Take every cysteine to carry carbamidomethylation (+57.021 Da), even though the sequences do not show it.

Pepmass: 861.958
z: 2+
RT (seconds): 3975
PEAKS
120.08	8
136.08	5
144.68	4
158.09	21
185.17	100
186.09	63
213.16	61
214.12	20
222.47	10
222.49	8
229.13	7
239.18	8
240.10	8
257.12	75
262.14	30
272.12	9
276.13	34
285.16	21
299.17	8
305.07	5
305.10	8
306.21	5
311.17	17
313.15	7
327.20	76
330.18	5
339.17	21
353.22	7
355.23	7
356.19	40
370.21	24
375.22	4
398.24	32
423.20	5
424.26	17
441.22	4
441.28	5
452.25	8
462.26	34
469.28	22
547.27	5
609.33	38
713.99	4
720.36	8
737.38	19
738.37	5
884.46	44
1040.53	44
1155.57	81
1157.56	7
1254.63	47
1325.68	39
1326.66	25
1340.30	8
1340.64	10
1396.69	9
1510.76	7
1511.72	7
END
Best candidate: LVNAAVDGVFQFSIDK (prob. 0.99)
PTMs: none; Chemical formula: C79H123N19O24; Monoisotopic mass: 1721.8988 Da; Explained intensity: 80%; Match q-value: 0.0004; Organism: Sordaria macrospora; Order not fixed by the main ion series: L1-V2, G8-V9, D15-K16
Explained peaks: immonium F = 120.08, internal NA-CO = 158.09, a2 = 185.17, internal NA = 186.09, b2 = 213.16, internal VN = 214.12, internal NAA = 257.12, y2 = 262.14, internal VDG = 272.12, internal FQ = 276.13, internal VNA = 285.16, b3 = 327.20, internal VNAA = 356.19, y3 = 375.22, b4 = 398.24, internal FQF = 423.20, a5 = 441.28, b5-NH3 = 452.25, y4 = 462.26, b5 = 469.28, y5 = 609.33, y6-NH3 = 720.36, y6 = 737.38, y7 = 884.46, y9 = 1040.53, y10 = 1155.57, y11 = 1254.63, y12 = 1325.68, y13 = 1396.69, y14 = 1510.76

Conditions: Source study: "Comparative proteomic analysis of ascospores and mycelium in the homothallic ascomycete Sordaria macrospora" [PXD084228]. Derived from Sordaria macrospora. Sample details: genotype: wild type; medium: SWG medium. The peptides result from digestion with trypsin. The instrument in this experiment was Q Exactive HF; ions were fragmented by HCD.